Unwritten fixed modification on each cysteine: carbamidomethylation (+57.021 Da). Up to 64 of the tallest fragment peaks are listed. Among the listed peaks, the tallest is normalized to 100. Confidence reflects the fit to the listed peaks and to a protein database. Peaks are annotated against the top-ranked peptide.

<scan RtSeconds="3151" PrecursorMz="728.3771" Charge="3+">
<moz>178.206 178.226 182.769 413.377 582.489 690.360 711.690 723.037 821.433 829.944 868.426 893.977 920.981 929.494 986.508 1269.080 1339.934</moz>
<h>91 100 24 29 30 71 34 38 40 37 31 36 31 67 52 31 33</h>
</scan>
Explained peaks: y13++ = 829.944; y14++ = 893.977; y15++ = 929.494; y16++ = 986.508; y17+++ = 690.360; y13-NH3++ = 821.433; y15-NH3++ = 920.981
Rank 1: NPNAQQTK(gg)AVLDLESERR (0.60)
Neutral mass: 2182.109 Da

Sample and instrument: Sample: Homo sapiens. Experimental condition: strain: HEK293T; material: cells; genotype: mysterin RING finger mutant (H4014N) overexpression; extract: K-ε-GG ubiquitin remnant peptide enrichment. Protein cleavage by trypsin. Data were collected with HCD fragmentation on Orbitrap Fusion Lumos.